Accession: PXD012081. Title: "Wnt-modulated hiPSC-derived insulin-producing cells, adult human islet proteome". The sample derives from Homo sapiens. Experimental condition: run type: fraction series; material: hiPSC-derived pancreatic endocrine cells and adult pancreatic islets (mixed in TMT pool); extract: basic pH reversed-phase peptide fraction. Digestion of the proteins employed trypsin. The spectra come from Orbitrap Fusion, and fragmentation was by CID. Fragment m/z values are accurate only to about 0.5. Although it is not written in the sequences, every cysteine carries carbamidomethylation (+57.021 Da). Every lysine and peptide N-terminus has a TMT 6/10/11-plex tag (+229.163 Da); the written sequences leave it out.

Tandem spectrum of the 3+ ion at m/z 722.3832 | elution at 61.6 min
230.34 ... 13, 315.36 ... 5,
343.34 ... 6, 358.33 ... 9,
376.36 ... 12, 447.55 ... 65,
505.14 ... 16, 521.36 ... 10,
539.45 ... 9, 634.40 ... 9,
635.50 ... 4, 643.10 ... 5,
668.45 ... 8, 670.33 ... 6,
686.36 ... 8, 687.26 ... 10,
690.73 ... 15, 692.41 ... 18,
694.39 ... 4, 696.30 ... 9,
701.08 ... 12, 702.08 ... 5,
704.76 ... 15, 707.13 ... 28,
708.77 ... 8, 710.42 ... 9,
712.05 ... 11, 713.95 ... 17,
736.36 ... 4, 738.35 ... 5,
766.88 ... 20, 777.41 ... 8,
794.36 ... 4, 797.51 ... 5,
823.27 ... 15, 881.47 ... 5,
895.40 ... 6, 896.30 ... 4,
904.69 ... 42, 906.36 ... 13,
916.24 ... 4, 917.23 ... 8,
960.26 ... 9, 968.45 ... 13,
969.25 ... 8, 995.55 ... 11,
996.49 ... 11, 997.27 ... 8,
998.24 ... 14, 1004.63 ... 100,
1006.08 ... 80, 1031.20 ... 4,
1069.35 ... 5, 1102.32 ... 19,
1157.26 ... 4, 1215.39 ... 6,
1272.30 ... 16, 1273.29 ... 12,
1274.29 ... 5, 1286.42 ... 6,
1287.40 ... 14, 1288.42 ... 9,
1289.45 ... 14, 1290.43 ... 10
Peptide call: QYICSFEDCKK, probability 99%
Modified residues: only the fixed ones; Elemental formula: C87[13C]12H156N19[15N]3O27S2; Monoisotopic mass: 2164.1265 Da; Error: +0.6 ppm; Intensity explained: 25%; Backbone bonds with an ion: 7 of 10; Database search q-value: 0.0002; Organism: Homo sapiens; Residues whose order the peaks leave open: F6-D8, C9-K10
Fragment annotation: {"b1 or y1-H2O": 358.33, "y1": 376.36, "y3++": 447.55, "b2": 521.36, "b3": 634.40, "b3 iso1": 635.50, "y6++": 643.10, "y7++": 686.36, "y8++": 766.88, "b4-NH3": 777.41, "b4": 794.36, "y9++": 823.27, "b5": 881.47, "y10++": 904.69}